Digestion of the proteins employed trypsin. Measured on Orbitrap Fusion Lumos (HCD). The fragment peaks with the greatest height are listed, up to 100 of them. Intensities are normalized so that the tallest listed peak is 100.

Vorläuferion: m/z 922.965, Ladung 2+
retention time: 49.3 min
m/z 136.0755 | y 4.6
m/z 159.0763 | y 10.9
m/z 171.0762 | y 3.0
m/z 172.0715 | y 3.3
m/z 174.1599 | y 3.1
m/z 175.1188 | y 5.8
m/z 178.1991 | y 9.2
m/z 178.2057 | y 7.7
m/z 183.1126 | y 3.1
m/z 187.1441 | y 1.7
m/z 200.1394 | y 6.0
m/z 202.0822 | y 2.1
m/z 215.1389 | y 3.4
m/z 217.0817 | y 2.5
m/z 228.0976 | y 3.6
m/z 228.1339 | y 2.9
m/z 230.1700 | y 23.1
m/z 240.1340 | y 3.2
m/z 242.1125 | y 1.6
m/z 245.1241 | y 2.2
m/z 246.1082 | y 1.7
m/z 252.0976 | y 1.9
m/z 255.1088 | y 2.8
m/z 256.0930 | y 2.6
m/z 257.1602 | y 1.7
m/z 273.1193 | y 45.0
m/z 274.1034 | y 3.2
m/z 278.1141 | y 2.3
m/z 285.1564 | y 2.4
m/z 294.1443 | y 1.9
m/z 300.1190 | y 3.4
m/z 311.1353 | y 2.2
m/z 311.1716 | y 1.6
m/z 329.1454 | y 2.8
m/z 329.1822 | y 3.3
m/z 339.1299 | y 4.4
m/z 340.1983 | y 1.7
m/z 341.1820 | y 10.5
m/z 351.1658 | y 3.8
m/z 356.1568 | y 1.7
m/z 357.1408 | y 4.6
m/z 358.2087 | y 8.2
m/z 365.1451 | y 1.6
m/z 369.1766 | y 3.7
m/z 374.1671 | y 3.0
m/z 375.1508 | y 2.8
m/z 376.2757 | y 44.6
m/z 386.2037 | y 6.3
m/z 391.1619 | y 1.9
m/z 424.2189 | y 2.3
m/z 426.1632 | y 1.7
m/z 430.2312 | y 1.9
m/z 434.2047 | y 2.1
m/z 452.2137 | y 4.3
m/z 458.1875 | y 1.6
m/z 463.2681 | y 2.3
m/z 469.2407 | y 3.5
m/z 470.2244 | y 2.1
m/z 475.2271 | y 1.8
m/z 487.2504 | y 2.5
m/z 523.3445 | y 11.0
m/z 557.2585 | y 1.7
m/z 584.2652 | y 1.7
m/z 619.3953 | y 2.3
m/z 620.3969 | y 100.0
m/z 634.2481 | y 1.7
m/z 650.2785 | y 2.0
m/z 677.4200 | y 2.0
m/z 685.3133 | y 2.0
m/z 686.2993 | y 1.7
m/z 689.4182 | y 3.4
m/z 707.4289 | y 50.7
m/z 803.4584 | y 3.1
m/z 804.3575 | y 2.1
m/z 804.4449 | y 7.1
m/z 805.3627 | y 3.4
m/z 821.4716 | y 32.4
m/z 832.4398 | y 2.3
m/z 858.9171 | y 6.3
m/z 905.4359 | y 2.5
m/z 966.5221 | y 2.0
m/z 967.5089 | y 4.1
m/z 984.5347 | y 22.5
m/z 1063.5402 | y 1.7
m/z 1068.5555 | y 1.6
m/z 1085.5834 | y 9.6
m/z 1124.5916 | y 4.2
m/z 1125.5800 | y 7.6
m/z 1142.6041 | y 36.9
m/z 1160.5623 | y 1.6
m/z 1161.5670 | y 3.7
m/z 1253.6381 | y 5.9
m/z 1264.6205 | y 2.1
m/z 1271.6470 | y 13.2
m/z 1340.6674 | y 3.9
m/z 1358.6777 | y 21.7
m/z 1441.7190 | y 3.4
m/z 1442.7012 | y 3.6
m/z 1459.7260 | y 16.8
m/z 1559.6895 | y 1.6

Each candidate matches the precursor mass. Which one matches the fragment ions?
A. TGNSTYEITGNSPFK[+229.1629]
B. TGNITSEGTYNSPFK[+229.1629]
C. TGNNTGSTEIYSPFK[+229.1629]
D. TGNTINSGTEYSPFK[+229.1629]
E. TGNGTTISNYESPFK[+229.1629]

B. Looking at matched b and y ions, we get 7 for A, 15 for B, 6 for C, 9 for D and 6 for E.

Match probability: 0.99
Fragment annotation: 620.3969 = y3 | 707.4289 = y4 | 273.1193 = b3 | 376.2757 = y1 | 1142.6041 = y8 | 821.4716 = y5 | 230.1700 = intact tag | 984.5347 = y6 | 1358.6777 = y10 | 1459.7260 = y11 | 1271.6470 = y9 | 523.3445 = y2 | 159.0763 = b2 | 1085.5834 = y7 | 358.2087 = a4 | 1125.5800 = y8-NH3 | 804.4449 = y5-NH3 | 386.2037 = b4 | 200.1394 = int(NI-CO) | 1253.6381 = y9-H2O | 136.0755 = imm(Y) | 1124.5916 = y8-H2O | 967.5089 = y6-NH3 | 1340.6674 = y10-H2O | 369.1766 = b4-NH3 | 1442.7012 = y11-NH3 | 469.2407 = b5-H2O | 689.4182 = y4-H2O | 1441.7190 = y11-H2O | 215.1389 = int(IT) | 329.1822 = int(NIT) | 172.0715 = int(GN) | 274.1034 = int(SEG) | 803.4584 = y5-H2O | 228.1339 = int(NI) | 255.1088 = b3-H2O | 375.1508 = int(TSEG) | 256.0930 = b3-NH3 | 217.0817 = int(SE) | 487.2504 = b5 | 285.1564 = int(GNI) | 278.1141 = int(YN) | 245.1241 = a3 | 202.0822 = int(NS) | 470.2244 = b5-NH3 | 966.5221 = y6-H2O | 685.3133 = b7-H2O | 557.2585 = b6-NH3 | 686.2993 = b7-NH3 | 187.1441 = int(IT-CO) | 365.1451 = int(YNS) | 1068.5555 = y7-NH3 | 311.1716 = int(NIT-H2O)